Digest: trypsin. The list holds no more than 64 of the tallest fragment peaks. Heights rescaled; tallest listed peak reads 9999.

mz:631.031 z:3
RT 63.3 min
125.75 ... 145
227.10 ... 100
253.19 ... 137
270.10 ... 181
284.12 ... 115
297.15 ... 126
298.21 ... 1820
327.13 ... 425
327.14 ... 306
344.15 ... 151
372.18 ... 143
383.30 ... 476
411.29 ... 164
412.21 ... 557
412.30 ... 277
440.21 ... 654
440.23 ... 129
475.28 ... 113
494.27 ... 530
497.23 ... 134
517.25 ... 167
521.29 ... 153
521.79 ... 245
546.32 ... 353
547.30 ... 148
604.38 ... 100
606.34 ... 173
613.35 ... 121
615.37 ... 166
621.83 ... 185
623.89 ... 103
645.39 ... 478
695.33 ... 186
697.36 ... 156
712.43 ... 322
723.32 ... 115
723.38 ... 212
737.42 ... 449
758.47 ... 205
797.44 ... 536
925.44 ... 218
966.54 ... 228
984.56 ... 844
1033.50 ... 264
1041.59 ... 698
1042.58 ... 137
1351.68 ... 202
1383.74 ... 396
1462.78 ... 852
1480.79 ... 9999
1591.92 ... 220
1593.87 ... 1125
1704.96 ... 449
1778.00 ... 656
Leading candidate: IALIPGDGIGPEIVAEAKK (confidence 0.99)
Mods: none | Calculated mass: 1890.0826 Da | Matched intensity: 77% | Bonds covered: 12 of 18 | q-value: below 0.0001 | Observed mass: 1890.071 Da
Peaks accounted for:
int. PE	227.10
int. GPE	284.12
b3	298.21
int. PGDG	327.13
a4	383.30
b4	411.29
int. PGDGI	440.21
y4	475.28
int. PGDGIG	497.23
y10++	521.29
y5	546.32
y12++	606.34
y6	645.39
b8	737.42
y7	758.47
y16++	797.44
y9-H2O	966.54
y9	984.56
y10	1041.59
y14	1383.74
y15-H2O	1462.78
y15	1480.79
y16	1593.87
y18	1778.00